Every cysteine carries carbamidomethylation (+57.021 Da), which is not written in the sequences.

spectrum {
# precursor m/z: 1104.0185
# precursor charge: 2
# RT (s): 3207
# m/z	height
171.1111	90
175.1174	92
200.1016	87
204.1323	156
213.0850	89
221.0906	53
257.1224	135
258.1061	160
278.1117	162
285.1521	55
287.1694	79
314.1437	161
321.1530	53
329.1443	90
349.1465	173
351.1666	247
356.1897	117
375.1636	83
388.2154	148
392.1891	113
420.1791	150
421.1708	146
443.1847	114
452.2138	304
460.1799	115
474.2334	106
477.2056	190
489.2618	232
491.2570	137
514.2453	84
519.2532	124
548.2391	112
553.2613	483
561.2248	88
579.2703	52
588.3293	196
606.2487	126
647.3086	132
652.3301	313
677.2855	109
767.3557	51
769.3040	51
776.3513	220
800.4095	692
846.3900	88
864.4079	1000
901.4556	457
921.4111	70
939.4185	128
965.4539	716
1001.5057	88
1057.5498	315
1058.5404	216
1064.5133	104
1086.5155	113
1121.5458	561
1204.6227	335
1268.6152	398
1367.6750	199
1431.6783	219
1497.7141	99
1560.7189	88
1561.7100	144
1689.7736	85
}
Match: VAYGGAQEYFGVTPDVTTM(ox)GK
Match confidence: very strong
Molecular formula: C98H147N23O33S
Precursor mass error: -1.3 ppm
Bonds covered: 15 of 20
Protein's organism: Phaeodactylum tricornutum
Stretches of unproven order: V1-A2, Y3-A6, G20-K21
Marked peaks: 204.1323 y2; 351.1666 y3; 452.2138 y4; 553.2613 y5; 652.3301 y6; 767.3557 y7; 864.4079 y8; 965.4539 y9; 1064.5133 y10; 1121.5458 y11; 1268.6152 y12; 1431.6783 y13; 1560.7189 y14; 171.1111 b2; 519.2532 b6; 647.3086 b7; 776.3513 b8; 939.4185 b9; 287.1694 y3-CH4SO; 388.2154 y4-CH4SO; 489.2618 y5-CH4SO; 588.3293 y6-CH4SO; 800.4095 y8-CH4SO; 846.3900 y8-H2O; 901.4556 y9-CH4SO; 1057.5498 y11-CH4SO; 1367.6750 y13-CH4SO; 921.4111 b9-H2O; 491.2570 a6; 200.1016 int. AQ; 213.0850 int. PD; 221.0906 int. YG; 257.1224 int. GAQ; 258.1061 int. QE; 278.1117 int. YGG; 314.1437 int. GGAQ; 329.1443 int. AQE; 349.1465 int. AYGG; 421.1708 int. QEY; 514.2453 int. PDVTT; 1561.7100 y14 isotope

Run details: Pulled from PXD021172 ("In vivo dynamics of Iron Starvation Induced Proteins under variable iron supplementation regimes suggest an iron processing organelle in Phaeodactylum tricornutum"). organism=Phaeodactylum tricornutum. Experimental condition: material: cells. The protease used was trypsin. Instrument used: Q Exactive Plus.